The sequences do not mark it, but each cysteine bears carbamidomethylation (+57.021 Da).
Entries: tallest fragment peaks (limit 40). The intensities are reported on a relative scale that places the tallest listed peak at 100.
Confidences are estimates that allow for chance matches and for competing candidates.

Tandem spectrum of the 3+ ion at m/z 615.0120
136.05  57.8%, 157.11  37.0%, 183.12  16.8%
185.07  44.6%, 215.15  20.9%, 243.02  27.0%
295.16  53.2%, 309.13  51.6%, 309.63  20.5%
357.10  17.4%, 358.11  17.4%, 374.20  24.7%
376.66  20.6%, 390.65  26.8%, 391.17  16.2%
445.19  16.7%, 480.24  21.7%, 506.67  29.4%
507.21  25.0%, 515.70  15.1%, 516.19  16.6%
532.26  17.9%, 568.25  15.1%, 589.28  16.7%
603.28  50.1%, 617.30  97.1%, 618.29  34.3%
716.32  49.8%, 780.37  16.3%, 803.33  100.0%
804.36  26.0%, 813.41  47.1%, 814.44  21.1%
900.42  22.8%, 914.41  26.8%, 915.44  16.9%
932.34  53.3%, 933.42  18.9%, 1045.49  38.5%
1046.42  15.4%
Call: LRPIHYYSPIASAQVK (prob. 0.99)
Modifications: none
Molecular formula: C86H135N23O22
Error: -0.6 ppm
Share of listed intensity explained: 52%
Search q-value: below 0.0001
Species: Trichodesmium erythraeum
Precursor neutral mass: 1842.014 Da
Annotated peaks: 136.05 is Imm-Y, 309.13 is b5²⁺, 357.10 is y3-NH3, 374.20 is y3, 376.66 is b9³⁺, 390.65 is b6²⁺, 445.19 is y4, 480.24 is b4, 506.67 is b8-H2O²⁺, 516.19 is b8²⁺, 532.26 is y5, 589.28 is a5, 603.28 is y6, 617.30 is b5, 618.29 is b5 iso1, 716.32 is y7, 780.37 is b6, 813.41 is y8, 814.44 is y8 iso1, 900.42 is y9

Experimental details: The biological source of the sample is Trichodesmium erythraeum IMS101. Conditions of this sample: strain: IMS101. Digestion was done with trypsin. What were the spectra measured on? Orbitrap Fusion. Expect fragment mass errors of up to 0.5 m/z.